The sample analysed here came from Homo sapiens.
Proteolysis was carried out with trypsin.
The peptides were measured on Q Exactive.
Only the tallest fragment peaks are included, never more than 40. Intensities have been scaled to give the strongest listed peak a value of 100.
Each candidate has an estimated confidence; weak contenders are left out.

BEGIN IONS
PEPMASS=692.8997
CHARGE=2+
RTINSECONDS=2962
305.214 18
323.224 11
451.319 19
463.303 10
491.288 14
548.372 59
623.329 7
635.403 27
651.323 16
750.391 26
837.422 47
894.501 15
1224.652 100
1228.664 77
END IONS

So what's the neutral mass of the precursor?
The value is 1383.785 Da, the product of (m/z − 1.00728) and 2.

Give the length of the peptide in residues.
Residue count: 7.

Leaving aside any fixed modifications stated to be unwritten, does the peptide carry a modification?
Yes. To be listed: a TMTpro tag on the N-terminus and a TMTpro tag on K7.

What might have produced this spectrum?
(tmtpro)-QSETSPK(tmtpro)
ID confidence: good, 90%
Not ruled out: none

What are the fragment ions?
305.214 = whole tag, 451.319 = y1+, 548.372 = y2+, 635.403 = y3+, 750.391 = b4+, 837.422 = b5+

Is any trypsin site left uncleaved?
There are none.